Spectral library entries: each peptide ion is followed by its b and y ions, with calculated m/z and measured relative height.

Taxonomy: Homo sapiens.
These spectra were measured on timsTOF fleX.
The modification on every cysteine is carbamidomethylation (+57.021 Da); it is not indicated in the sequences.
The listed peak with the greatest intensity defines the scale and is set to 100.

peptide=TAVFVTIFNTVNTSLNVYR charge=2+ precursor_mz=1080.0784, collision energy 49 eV
852.46	16	y7
966.50	100	y8
993.54	99	b9
1065.57	30	y9
1166.62	84	y10

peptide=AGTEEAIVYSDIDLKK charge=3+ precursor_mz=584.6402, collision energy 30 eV
803.40	20	b15^2+
818.46	14	y7
840.94	61	y15^2+
934.45	18	b9
981.53	100	y8
1080.59	36	y9

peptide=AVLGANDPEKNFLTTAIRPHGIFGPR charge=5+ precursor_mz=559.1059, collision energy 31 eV
498.26	35	b10^2+
880.48	63	y8
899.00	28	y16^2+
963.05	52	y17^2+
1076.09	100	y19^2+

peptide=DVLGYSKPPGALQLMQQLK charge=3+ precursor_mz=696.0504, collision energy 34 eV
851.47	61	y15^2+
879.98	100	y16^2+
888.50	47	y7
936.52	68	y17^2+
957.50	53	b9
1001.58	28	y8
1014.53	26	b10
1085.56	36	b11

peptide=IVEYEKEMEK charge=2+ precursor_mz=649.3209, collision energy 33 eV
536.24	100	y4
891.45	84	b7
956.44	72	y7
1085.48	89	y8
1151.53	15	b9
1184.55	65	y9

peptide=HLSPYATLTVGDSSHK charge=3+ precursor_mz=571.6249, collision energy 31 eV
573.26	90	y5
729.35	14	y7
770.38	12	b7
788.40	58	y15^2+
830.40	100	y8
883.47	78	b8
943.48	84	y9
984.51	15	b9
1044.53	33	y10
1115.57	14	y11